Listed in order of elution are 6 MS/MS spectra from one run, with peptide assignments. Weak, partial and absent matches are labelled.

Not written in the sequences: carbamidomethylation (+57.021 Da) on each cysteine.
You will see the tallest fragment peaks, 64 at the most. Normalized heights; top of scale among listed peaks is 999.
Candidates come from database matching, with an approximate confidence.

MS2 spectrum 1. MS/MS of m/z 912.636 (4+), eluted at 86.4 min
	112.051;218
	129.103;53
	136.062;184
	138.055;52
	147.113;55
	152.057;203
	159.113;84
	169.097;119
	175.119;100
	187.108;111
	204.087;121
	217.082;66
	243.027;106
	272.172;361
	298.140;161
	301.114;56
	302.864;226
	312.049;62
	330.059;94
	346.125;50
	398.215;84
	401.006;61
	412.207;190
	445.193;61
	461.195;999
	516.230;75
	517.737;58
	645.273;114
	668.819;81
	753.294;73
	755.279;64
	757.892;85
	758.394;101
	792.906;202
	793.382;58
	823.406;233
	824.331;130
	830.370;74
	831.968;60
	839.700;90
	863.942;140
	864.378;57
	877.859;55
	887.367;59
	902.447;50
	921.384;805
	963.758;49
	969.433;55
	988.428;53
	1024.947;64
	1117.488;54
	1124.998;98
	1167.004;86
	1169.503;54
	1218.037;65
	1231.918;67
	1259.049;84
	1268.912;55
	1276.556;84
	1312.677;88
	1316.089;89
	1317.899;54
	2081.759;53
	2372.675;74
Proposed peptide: VSEEAESQQQWDTSKGEQVS(ph)QN(deam)GLPAEQGS(ph)PR
ID confidence: 0.60
Also possible: VSEEAESQQQWDTSKGEQ(deam)VS(ph)QNGLPAEQGS(ph)PR - 0.05; VSEEAESQQQ(deam)WDTSKGEQVS(ph)QNGLPAEQGS(ph)PR - 0.05; VSEEAESQQQWDTSKGEQVS(ph)QNGLPAEQGS(ph)PR as its M+1 isotope - 0.05; anything else - 0.25
Observed mass: 3646.515 Da
Fragment annotation for the leading candidate:
	112.051;218 "unknown"
	129.103;53 "unknown"
	136.062;184 "unknown"
	138.055;52 "unknown"
	147.113;55 "unknown"
	152.057;203 "unknown"
	159.113;84 "a2"
	169.097;119 "b2-H2O"
	175.119;100 "y1"
	187.108;111 "b2"
	204.087;121 "unknown"
	217.082;66 "internal-SE"
	243.027;106 "unknown"
	272.172;361 "y2"
	298.140;161 "b3-H2O"
	301.114;56 "internal-QN(deam)G"
	302.864;226 "unknown"
	312.049;62 "unknown"
	330.059;94 "unknown"
	346.125;50 "internal-SEE"
	398.215;84 "y4-H3PO4"
	401.006;61 "unknown"
	412.207;190 "y8-H3PO4++"
	445.193;61 "b4"
	461.195;999 "y8++"
	516.230;75 "b5"
	517.737;58 "y9++"
	645.273;114 "b6"
	668.819;81 "unknown"
	753.294;73 "y6"
	755.279;64 "unknown"
	757.892;85 "unknown"
	758.394;101 "unknown"
	792.906;202 "unknown"
	793.382;58 "unknown"
	823.406;233 "y8-H3PO4"
	824.331;130 "y7"
	830.370;74 "unknown"
	831.968;60 "unknown"
	839.700;90 "unknown"
	863.942;140 "unknown"
	864.378;57 "unknown"
	877.859;55 "unknown"
	887.367;59 "y23+++"
	902.447;50 "unknown"
	921.384;805 "y8"
	963.758;49 "unknown"
	969.433;55 "unknown"
	988.428;53 "b9"
	1024.947;64 "unknown"
	1117.488;54 "unknown"
	1124.998;98 "unknown"
	1167.004;86 "unknown"
	1169.503;54 "unknown"
	1218.037;65 "unknown"
	1231.918;67 "unknown"
	1259.049;84 "unknown"
	1268.912;55 "unknown"
	1276.556;84 "unknown"
	1312.677;88 "unknown"
	1316.089;89 "unknown"
	1317.899;54 "unknown"
	2081.759;53 "unknown"
	2372.675;74 "unknown"

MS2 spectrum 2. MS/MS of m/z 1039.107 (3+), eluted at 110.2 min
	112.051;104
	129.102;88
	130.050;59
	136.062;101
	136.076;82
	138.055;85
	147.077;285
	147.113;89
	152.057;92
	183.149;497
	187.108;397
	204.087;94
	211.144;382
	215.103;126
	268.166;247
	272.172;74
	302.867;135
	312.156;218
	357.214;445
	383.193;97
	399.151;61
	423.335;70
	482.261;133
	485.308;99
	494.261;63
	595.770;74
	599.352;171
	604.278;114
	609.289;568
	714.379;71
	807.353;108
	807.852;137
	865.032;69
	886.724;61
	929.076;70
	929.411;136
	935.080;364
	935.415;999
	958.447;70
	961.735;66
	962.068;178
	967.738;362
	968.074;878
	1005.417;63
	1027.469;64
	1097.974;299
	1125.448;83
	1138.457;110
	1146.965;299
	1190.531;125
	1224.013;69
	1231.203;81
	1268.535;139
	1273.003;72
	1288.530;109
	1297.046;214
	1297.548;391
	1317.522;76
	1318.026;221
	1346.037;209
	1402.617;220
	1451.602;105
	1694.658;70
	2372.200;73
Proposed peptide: DVPLGPEDPKEEDGSFDYS(ph)DEDNKPLQ
ID confidence: 0.99
Chemical formula: C130H192N31O56P | Calculated mass: 3114.2867 Da | Observed mass: 3114.299 Da | Termini: one end was not made by the enzyme
Fragment annotation:
	112.051;104 "unknown"
	129.102;88 "unknown"
	130.050;59 "y1-NH3"
	136.062;101 "unknown"
	136.076;82 "imm(Y)"
	138.055;85 "unknown"
	147.077;285 "y1"
	147.113;89 "unknown"
	152.057;92 "unknown"
	183.149;497 "unknown"
	187.108;397 "a2"
	204.087;94 "unknown"
	211.144;382 "unknown"
	215.103;126 "b2"
	268.166;247 "internal-PLG"
	272.172;74 "unknown"
	302.867;135 "unknown"
	312.156;218 "b3"
	357.214;445 "y3"
	383.193;97 "unknown"
	399.151;61 "internal-GPED"
	423.335;70 "unknown"
	482.261;133 "b5"
	485.308;99 "y4"
	494.261;63 "internal-PLGPE"
	595.770;74 "y10-H3PO4++"
	599.352;171 "y5"
	604.278;114 "unknown"
	609.289;568 "internal-PLGPED"
	714.379;71 "y6"
	807.353;108 "unknown"
	807.852;137 "unknown"
	865.032;69 "unknown"
	886.724;61 "unknown"
	929.076;70 "unknown"
	929.411;136 "unknown"
	935.080;364 "unknown"
	935.415;999 "unknown"
	958.447;70 "y8"
	961.735;66 "unknown"
	962.068;178 "unknown"
	967.738;362 "y25+++"
	968.074;878 "y25+++ isotope"
	1005.417;63 "unknown"
	1027.469;64 "y9-H3PO4"
	1097.974;299 "y19-H3PO4++"
	1125.448;83 "y9"
	1138.457;110 "y19-NH3++"
	1146.965;299 "y19++"
	1190.531;125 "y10-H3PO4"
	1224.013;69 "unknown"
	1231.203;81 "unknown"
	1268.535;139 "y22-H3PO4++"
	1273.003;72 "unknown"
	1288.530;109 "unknown"
	1297.046;214 "y23-H3PO4++"
	1297.548;391 "y23-H3PO4++ isotope"
	1317.522;76 "y22++"
	1318.026;221 "y22++ isotope"
	1346.037;209 "y23++"
	1402.617;220 "unknown"
	1451.602;105 "unknown"
	1694.658;70 "y14"
	2372.200;73 "unknown"

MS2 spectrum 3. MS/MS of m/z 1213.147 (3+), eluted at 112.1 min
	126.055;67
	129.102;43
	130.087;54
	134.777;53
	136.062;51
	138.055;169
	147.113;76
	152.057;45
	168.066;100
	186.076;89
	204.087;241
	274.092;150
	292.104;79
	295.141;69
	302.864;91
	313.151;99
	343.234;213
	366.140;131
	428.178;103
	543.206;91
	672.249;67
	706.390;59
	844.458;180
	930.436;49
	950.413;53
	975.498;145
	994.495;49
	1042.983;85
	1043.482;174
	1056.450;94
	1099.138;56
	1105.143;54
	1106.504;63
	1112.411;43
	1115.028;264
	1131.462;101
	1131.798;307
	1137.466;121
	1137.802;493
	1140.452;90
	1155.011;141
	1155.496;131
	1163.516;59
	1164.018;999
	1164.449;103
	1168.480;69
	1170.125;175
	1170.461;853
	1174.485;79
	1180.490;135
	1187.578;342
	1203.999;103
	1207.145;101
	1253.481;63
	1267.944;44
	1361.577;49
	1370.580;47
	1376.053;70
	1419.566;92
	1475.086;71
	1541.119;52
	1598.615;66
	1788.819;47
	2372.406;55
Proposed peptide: GAPSQDDESGGIEDS(ph)PDRGACST(ph)PDMPQFEPVK as its M+1 isotope
ID confidence: 0.40
Also possible: GAPSQDDESGGIEDS(ph)PDRGACS(ph)TPDMPQFEPVK as its M+1 isotope - 0.25; GAPSQDDES(ph)GGIEDSPDRGACST(ph)PDMPQFEPVK as its M+1 isotope - 0.15; GAPSQDDES(ph)GGIEDSPDRGACS(ph)TPDMPQFEPVK as its M+1 isotope - 0.05
Observed mass: 3636.419 Da (M+1 peak)
Fragment annotation for the leading candidate:
	126.055;67 "unknown"
	129.102;43 "y1-H2O"
	130.087;54 "y1-NH3"
	134.777;53 "unknown"
	136.062;51 "unknown"
	138.055;169 "unknown"
	147.113;76 "y1"
	152.057;45 "unknown"
	168.066;100 "unknown"
	186.076;89 "unknown"
	204.087;241 "unknown"
	274.092;150 "unknown"
	292.104;79 "unknown"
	295.141;69 "b4-H2O"
	302.864;91 "unknown"
	313.151;99 "b4"
	343.234;213 "y3"
	366.140;131 "unknown"
	428.178;103 "unknown"
	543.206;91 "unknown"
	672.249;67 "unknown"
	706.390;59 "unknown"
	844.458;180 "y7"
	930.436;49 "unknown"
	950.413;53 "y16++"
	975.498;145 "y8"
	994.495;49 "unknown"
	1042.983;85 "unknown"
	1043.482;174 "unknown"
	1056.450;94 "y18++"
	1099.138;56 "unknown"
	1105.143;54 "unknown"
	1106.504;63 "unknown"
	1112.411;43 "unknown"
	1115.028;264 "unknown"
	1131.462;101 "unknown"
	1131.798;307 "unknown"
	1137.466;121 "unknown"
	1137.802;493 "unknown"
	1140.452;90 "unknown"
	1155.011;141 "unknown"
	1155.496;131 "unknown"
	1163.516;59 "unknown"
	1164.018;999 "unknown"
	1164.449;103 "unknown"
	1168.480;69 "unknown"
	1170.125;175 "y31+++"
	1170.461;853 "y31+++ isotope"
	1174.485;79 "unknown"
	1180.490;135 "unknown"
	1187.578;342 "y10"
	1203.999;103 "unknown"
	1207.145;101 "precursor-NH3+++"
	1253.481;63 "y21-NH3++"
	1267.944;44 "unknown"
	1361.577;49 "unknown"
	1370.580;47 "unknown"
	1376.053;70 "unknown"
	1419.566;92 "unknown"
	1475.086;71 "y26-NH3++"
	1541.119;52 "unknown"
	1598.615;66 "y28++"
	1788.819;47 "unknown"
	2372.406;55 "unknown"

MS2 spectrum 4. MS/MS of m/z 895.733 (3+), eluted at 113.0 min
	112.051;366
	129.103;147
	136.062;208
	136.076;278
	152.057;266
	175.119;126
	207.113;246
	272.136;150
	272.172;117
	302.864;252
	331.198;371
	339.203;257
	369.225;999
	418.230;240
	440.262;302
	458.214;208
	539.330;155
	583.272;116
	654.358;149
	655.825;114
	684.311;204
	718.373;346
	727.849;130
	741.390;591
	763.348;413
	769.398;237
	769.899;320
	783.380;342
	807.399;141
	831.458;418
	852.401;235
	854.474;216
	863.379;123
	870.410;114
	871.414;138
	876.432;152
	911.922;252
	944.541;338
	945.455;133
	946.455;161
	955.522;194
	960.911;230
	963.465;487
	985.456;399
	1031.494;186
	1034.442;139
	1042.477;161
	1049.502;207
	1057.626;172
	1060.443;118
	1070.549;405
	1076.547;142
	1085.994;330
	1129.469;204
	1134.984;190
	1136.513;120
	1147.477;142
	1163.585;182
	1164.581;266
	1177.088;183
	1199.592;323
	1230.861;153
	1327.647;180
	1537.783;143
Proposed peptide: DRWPEVSPEDT(ph)QSLSLSEESPSK as its M+2 isotope
ID confidence: 0.55
Also possible: DRWPEVS(ph)PEDTQSLSLSEESPSK as its M+2 isotope - 0.35
Observed mass: 2684.177 Da (M+2 peak)
Fragment annotation for the leading candidate:
	112.051;366 "unknown"
	129.103;147 "y1-H2O"
	136.062;208 "unknown"
	136.076;278 "unknown"
	152.057;266 "unknown"
	175.119;126 "unknown"
	207.113;246 "unknown"
	272.136;150 "b2"
	272.172;117 "unknown"
	302.864;252 "unknown"
	331.198;371 "y3"
	339.203;257 "unknown"
	369.225;999 "unknown"
	418.230;240 "y4"
	440.262;302 "unknown"
	458.214;208 "b3"
	539.330;155 "unknown"
	583.272;116 "unknown"
	654.358;149 "unknown"
	655.825;114 "unknown"
	684.311;204 "b5"
	718.373;346 "unknown"
	727.849;130 "unknown"
	741.390;591 "unknown"
	763.348;413 "y7"
	769.398;237 "unknown"
	769.899;320 "unknown"
	783.380;342 "b6"
	807.399;141 "unknown"
	831.458;418 "unknown"
	852.401;235 "b7-H2O"
	854.474;216 "unknown"
	863.379;123 "unknown"
	870.410;114 "b7"
	871.414;138 "b7 isotope"
	876.432;152 "y8"
	911.922;252 "unknown"
	944.541;338 "unknown"
	945.455;133 "y9-H2O"
	946.455;161 "y9-H2O isotope"
	955.522;194 "unknown"
	960.911;230 "unknown"
	963.465;487 "y9"
	985.456;399 "unknown"
	1031.494;186 "unknown"
	1034.442;139 "unknown"
	1042.477;161 "unknown"
	1049.502;207 "unknown"
	1057.626;172 "unknown"
	1060.443;118 "b18-NH3++"
	1070.549;405 "unknown"
	1076.547;142 "y10"
	1085.994;330 "unknown"
	1129.469;204 "unknown"
	1134.984;190 "unknown"
	1136.513;120 "unknown"
	1147.477;142 "unknown"
	1163.585;182 "y11"
	1164.581;266 "y11 isotope"
	1177.088;183 "unknown"
	1199.592;323 "unknown"
	1230.861;153 "unknown"
	1327.647;180 "unknown"
	1537.783;143 "unknown"

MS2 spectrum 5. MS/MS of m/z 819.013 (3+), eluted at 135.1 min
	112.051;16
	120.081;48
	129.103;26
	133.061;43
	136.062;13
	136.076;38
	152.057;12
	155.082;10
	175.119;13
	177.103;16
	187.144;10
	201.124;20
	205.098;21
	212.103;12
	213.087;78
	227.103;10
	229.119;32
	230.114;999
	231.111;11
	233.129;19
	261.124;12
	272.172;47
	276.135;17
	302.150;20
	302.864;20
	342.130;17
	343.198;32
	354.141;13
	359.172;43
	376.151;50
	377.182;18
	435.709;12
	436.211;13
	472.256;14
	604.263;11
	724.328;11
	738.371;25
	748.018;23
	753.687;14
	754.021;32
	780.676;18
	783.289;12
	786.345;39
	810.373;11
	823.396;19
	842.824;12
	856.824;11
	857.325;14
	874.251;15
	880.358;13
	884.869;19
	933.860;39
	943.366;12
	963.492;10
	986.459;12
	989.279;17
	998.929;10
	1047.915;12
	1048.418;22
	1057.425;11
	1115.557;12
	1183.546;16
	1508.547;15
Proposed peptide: LDPYDSSEDDKEYVGFAT(ph)LPN
ID confidence: 0.25
Also possible: LDPYDSS(ph)EDDKEYVGFATLPN - 0.25; LDPYDS(ph)SEDDKEYVGFATLPN - 0.25; LDPYDSSEDDKEY(ph)VGFATLPN - 0.10
Observed mass: 2454.017 Da
Fragment annotation for the leading candidate:
	112.051;16 "unknown"
	120.081;48 "imm(F)"
	129.103;26 "unknown"
	133.061;43 "y1"
	136.062;13 "unknown"
	136.076;38 "imm(Y)"
	152.057;12 "unknown"
	155.082;10 "unknown"
	175.119;13 "unknown"
	177.103;16 "internal-GF-CO"
	187.144;10 "unknown"
	201.124;20 "a2"
	205.098;21 "internal-GF"
	212.103;12 "y2-H2O"
	213.087;78 "y2-NH3"
	227.103;10 "unknown"
	229.119;32 "b2"
	230.114;999 "y2"
	231.111;11 "unknown"
	233.129;19 "internal-PY-CO"
	261.124;12 "internal-PY"
	272.172;47 "unknown"
	276.135;17 "internal-GFA"
	302.150;20 "unknown"
	302.864;20 "unknown"
	342.130;17 "unknown"
	343.198;32 "y3"
	354.141;13 "unknown"
	359.172;43 "unknown"
	376.151;50 "internal-DPY"
	377.182;18 "unknown"
	435.709;12 "unknown"
	436.211;13 "unknown"
	472.256;14 "unknown"
	604.263;11 "b5"
	724.328;11 "unknown"
	738.371;25 "unknown"
	748.018;23 "unknown"
	753.687;14 "unknown"
	754.021;32 "unknown"
	780.676;18 "unknown"
	783.289;12 "unknown"
	786.345;39 "unknown"
	810.373;11 "unknown"
	823.396;19 "unknown"
	842.824;12 "unknown"
	856.824;11 "unknown"
	857.325;14 "unknown"
	874.251;15 "unknown"
	880.358;13 "unknown"
	884.869;19 "unknown"
	933.860;39 "unknown"
	943.366;12 "unknown"
	963.492;10 "y9-H3PO4"
	986.459;12 "unknown"
	989.279;17 "unknown"
	998.929;10 "unknown"
	1047.915;12 "b18-H2O++"
	1048.418;22 "b18-H2O++ isotope"
	1057.425;11 "unknown"
	1115.557;12 "unknown"
	1183.546;16 "unknown"
	1508.547;15 "unknown"

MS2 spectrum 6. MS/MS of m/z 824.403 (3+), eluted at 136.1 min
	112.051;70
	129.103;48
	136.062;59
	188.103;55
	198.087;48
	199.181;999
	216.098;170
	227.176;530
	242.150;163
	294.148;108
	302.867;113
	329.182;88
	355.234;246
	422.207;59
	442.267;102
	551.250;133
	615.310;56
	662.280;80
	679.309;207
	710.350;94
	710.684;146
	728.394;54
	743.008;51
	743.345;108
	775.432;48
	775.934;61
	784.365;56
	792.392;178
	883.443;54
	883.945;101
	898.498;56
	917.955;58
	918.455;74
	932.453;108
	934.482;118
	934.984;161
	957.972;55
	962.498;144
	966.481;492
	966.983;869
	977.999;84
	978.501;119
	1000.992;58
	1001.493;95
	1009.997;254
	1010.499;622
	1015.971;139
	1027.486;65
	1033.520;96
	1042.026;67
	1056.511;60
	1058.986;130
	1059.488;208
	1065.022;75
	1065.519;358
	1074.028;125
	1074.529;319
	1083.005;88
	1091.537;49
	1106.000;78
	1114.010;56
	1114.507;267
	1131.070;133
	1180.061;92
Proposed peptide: ILQSPS(ph)FREELEGLIQEQM(ox)K
ID confidence: 0.99
Chemical formula: C104H172N27O38PS | Calculated mass: 2470.1815 Da | Observed mass: 2470.187 Da | Termini: one end was not made by the enzyme
Fragment annotation:
	112.051;70 "unknown"
	129.103;48 "y1-H2O"
	136.062;59 "unknown"
	188.103;55 "internal-QS-CO"
	198.087;48 "internal-QS-H2O"
	199.181;999 "a2"
	216.098;170 "internal-QS"
	227.176;530 "b2"
	242.150;163 "internal-LQ"
	294.148;108 "y2"
	302.867;113 "unknown"
	329.182;88 "internal-LQS"
	355.234;246 "b3"
	422.207;59 "y3"
	442.267;102 "b4"
	551.250;133 "y4"
	615.310;56 "y5-CH4SO"
	662.280;80 "y5-NH3"
	679.309;207 "y5"
	710.350;94 "unknown"
	710.684;146 "unknown"
	728.394;54 "y6-CH4SO"
	743.008;51 "unknown"
	743.345;108 "unknown"
	775.432;48 "unknown"
	775.934;61 "unknown"
	784.365;56 "unknown"
	792.392;178 "y6"
	883.443;54 "y14++"
	883.945;101 "y14++ isotope"
	898.498;56 "y8-CH4SO"
	917.955;58 "y15-H3PO4++"
	918.455;74 "y15-H3PO4++ isotope"
	932.453;108 "unknown"
	934.482;118 "unknown"
	934.984;161 "unknown"
	957.972;55 "unknown"
	962.498;144 "y8"
	966.481;492 "y16-H3PO4++"
	966.983;869 "y16-H3PO4++ isotope"
	977.999;84 "unknown"
	978.501;119 "unknown"
	1000.992;58 "unknown"
	1001.493;95 "unknown"
	1009.997;254 "y17-H3PO4++"
	1010.499;622 "unknown"
	1015.971;139 "unknown"
	1027.486;65 "unknown"
	1033.520;96 "unknown"
	1042.026;67 "unknown"
	1056.511;60 "unknown"
	1058.986;130 "y17++"
	1059.488;208 "y17++ isotope"
	1065.022;75 "unknown"
	1065.519;358 "unknown"
	1074.028;125 "y18-H3PO4++"
	1074.529;319 "unknown"
	1083.005;88 "unknown"
	1091.537;49 "y9"
	1106.000;78 "unknown"
	1114.010;56 "y18-H2O++"
	1114.507;267 "y18-NH3++"
	1131.070;133 "unknown"
	1180.061;92 "unknown"

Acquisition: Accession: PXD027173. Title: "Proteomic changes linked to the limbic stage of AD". The biological source of the sample is Homo sapiens. Enzyme: trypsin. The spectra come from Q Exactive HF, and fragmentation was by HCD.